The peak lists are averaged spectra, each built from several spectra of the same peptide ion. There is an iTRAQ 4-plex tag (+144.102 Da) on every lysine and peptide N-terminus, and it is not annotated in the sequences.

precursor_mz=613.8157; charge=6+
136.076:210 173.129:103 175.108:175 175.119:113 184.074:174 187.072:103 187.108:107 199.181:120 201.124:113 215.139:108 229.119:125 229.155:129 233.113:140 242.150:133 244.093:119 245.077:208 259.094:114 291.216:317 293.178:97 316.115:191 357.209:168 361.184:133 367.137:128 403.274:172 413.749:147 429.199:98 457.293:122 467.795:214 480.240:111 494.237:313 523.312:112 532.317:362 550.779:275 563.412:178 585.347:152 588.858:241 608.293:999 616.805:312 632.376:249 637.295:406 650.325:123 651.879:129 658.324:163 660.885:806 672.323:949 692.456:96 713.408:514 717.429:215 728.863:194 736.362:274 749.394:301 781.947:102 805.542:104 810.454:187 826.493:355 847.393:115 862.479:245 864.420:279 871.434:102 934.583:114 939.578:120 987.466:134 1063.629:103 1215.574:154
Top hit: SRYGESYLDQILNGMDEELGSLEELEKK (confident)
Modifications: only the fixed ones
Molecular formula: C151[13C]9H257N38[15N]3O55S
Calculated monoisotopic mass: 3676.8507 Da
Share of listed intensity explained: 57%
Bonds covered: 16 of 27
Ions assigned:
136.076	immonium Y
173.129	int SL-CO
187.072	int GE
201.124	int SL
229.119	int LD
242.150	int QI
244.093	int DQ
245.077	int DE
259.094	int EE
291.216	y1
403.274	y4 2+
429.199	int EELG
467.795	y5 2+
494.237	b7 2+
523.312	a3
532.317	y6 2+
550.779	b8 2+
563.412	y2
588.858	y7 2+
608.293	b9 2+
632.376	y8 2+
651.879	y9-H2O 2+
660.885	y9 2+
672.323	b10 2+
692.456	y3
717.429	y10 2+
728.863	b11 2+
781.947	y11 2+
805.542	y4
934.583	y5
987.466	b7
1063.629	y6
1215.574	b9

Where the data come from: The sample was prepared from Plasmodium falciparum. Fragmented by HCD.